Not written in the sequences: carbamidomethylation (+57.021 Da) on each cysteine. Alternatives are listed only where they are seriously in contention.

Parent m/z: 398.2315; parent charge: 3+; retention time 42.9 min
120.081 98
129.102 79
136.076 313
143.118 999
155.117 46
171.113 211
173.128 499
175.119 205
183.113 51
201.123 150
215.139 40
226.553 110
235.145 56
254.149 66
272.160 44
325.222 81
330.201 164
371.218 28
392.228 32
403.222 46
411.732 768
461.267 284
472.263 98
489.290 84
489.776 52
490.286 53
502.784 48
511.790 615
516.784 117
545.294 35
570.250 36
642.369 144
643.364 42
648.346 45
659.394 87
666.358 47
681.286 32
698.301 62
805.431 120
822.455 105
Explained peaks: 175.119 [y1 +R], 489.290 [y4 +TGR], 659.394 [y6 +GI], 330.201 [y6(2+)], 822.455 [y7 +Y], 411.732 [y7(2+)], 461.267 [y8(2+) +V], 511.790 [y9(2+) +T], 171.113 [b2 +GL], 272.160 [b3 +T], 371.218 [y3-NH3], 472.263 [y4-NH3], 642.369 [y6-NH3], 403.222 [y7-NH3(2+)], 502.784 [y9-H2O(2+)], 254.149 [b3-H2O], 143.118 [a2], 392.228 [precursor-H2O(3+)], 173.128 [internal TV-CO], 183.113 [internal TV-H2O], 201.123 [internal TV], 215.139 [internal LT], 136.076 [imm. Y]
Leading candidate: GLTVYGITGRR
Certainty: 99%
Elemental formula: C52H89N17O15; Theoretical neutral mass: 1191.6724 Da; Mass error: +0.2 ppm; Intensity explained: 82%; Bond coverage: 6 of 10; Protein match: Theronine dehydrogenase-like Zn-dependent dehydrogenase (Ferpe_1637, H9UDV2); Protein positions: 292-302; Taxon: Fervidobacterium pennivorans; Precursor neutral mass: 1191.673 Da; Order not shown by the fragments: G1-L2, G6-I7, T8-R10

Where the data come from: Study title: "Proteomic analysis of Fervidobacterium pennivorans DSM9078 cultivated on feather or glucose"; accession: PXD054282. The biological source of the sample is Fervidobacterium pennivorans DSM 9078. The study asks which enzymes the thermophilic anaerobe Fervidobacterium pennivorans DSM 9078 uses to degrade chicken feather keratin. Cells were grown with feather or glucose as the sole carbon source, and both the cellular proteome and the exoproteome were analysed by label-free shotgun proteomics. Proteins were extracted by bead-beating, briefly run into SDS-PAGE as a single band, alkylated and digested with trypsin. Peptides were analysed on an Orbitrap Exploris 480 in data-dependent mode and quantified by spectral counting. Conditions of this sample: strain: DSM 9078; genome: CP003260. The peptides result from digestion with trypsin. The peptides were measured on Orbitrap Exploris 480.